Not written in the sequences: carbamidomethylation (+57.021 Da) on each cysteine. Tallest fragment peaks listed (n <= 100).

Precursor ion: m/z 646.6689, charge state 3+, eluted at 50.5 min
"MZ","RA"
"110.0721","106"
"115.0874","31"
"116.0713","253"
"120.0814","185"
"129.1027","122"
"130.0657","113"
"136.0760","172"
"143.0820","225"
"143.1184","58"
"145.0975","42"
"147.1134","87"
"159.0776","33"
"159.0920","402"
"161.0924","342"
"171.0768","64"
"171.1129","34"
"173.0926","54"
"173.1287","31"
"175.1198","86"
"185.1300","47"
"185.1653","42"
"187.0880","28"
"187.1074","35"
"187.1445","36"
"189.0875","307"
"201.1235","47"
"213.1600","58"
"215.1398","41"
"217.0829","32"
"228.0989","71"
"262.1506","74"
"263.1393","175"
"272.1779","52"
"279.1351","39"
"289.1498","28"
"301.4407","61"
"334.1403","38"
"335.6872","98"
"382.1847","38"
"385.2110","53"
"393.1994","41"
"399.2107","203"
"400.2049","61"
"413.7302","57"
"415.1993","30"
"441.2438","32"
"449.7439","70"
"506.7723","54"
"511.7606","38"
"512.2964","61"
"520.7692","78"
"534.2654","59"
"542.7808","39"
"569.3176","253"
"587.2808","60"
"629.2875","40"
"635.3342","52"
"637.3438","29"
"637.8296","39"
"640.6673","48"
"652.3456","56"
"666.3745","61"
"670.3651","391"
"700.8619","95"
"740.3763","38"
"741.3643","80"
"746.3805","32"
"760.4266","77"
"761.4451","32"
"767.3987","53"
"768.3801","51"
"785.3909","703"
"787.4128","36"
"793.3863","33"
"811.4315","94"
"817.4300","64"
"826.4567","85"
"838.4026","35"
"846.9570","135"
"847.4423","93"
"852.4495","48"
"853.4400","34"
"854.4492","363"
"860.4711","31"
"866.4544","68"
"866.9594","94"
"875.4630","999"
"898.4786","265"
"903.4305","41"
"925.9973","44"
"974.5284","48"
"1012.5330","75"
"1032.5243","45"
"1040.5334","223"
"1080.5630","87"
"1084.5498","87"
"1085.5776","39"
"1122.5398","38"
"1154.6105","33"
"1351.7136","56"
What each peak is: 875.46 y16 2+ | 785.39 y7 | 159.09 imm. W | 670.37 y6 | 854.45 b9 | 161.09 a2 | 189.09 b2 | 898.48 y8 | 569.32 y5 | 1040.53 b10 | 399.21 y3 | 846.96 y15 2+ | 110.07 imm. H | 335.69 y6 2+ | 811.43 y14 2+ | 866.96 y16-NH3 2+ | 1084.55 y9 | 175.12 y1 | 826.46 a9 | 741.36 b8 | 520.77 b10 2+ | 1012.53 a10 | 262.15 y2 | 228.10 b3-H2O | 449.74 y8 2+ | 866.45 y16-H2O 2+ | 171.08 b2-H2O | 512.30 y4 | 534.27 y9-NH3 2+ | 143.12 int GI-CO | 1351.71 y12 | 652.35 y6-H2O | 640.67 p-H2O 3+ | 926.00 y17 2+ | 393.20 y7 2+ | 542.78 y9 2+ | 511.76 b10-H2O 2+ | 382.18 y3-NH3 | 171.11 int GI | 159.08 int TG | 217.08 int DT | 415.20 int WID
Putative IDs:
1) STGANRPGIWIDTGIHSR (tentative)
2) STGANRPGIWIDTGLHSR (tentative)
Neutral mass: 1936.985 Da

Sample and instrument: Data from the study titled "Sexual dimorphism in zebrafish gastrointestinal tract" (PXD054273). Organism: Danio rerio. Conditions of this sample: material: gastrointestinal tract. The proteins were cleaved with trypsin. Fragmentation was carried out by HCD, with Q Exactive HF as the instrument.